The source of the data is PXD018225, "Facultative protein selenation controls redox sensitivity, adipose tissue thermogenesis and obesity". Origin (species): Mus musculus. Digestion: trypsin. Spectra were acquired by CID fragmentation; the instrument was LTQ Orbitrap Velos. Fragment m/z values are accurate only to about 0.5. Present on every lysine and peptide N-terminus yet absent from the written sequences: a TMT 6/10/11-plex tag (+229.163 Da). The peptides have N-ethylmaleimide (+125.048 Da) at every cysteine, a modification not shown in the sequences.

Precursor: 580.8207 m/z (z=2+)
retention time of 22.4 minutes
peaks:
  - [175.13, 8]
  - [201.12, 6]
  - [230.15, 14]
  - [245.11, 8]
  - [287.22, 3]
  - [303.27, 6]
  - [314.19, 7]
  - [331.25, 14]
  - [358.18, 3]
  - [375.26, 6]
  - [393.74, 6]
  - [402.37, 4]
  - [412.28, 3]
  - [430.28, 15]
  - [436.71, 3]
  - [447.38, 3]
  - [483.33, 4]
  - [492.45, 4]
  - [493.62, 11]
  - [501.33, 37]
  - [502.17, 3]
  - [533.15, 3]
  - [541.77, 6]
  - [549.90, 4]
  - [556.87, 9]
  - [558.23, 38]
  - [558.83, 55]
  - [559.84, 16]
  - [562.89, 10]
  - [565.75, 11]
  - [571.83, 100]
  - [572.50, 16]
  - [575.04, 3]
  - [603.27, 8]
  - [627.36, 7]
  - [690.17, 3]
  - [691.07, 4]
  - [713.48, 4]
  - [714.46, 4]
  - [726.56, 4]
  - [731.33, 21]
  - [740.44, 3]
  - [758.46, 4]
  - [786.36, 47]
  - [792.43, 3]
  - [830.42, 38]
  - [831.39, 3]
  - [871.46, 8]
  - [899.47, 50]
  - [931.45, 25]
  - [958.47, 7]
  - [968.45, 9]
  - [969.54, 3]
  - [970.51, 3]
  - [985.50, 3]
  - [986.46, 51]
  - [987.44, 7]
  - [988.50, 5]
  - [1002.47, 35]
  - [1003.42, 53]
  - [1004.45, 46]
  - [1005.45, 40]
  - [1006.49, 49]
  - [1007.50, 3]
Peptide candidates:
- TVQCLSR (confidence 0.99)
PTMs: only the fixed ones
Calculated monoisotopic mass: 1159.6222 Da
Bonds covered: 6 of 6
Species: Mus musculus
Observed mass: 1159.627 Da
Annotation: y1 at 175.13; y3 at 375.26; y4 at 603.27; y5 at 731.33; y6 at 830.42; b1 at 331.25; b2 at 430.28; b3 at 558.23; b4 at 786.36; b5 at 899.47; b6 at 986.46; y2-NH3 at 245.11; y3-NH3 at 358.18; b2-H2O at 412.28; b6-H2O at 968.45; a1 at 303.27; a2 at 402.37; a5 at 871.46; a6 at 958.47; p-H2O^2 at 571.83; y6+i at 831.39; b6+i at 987.44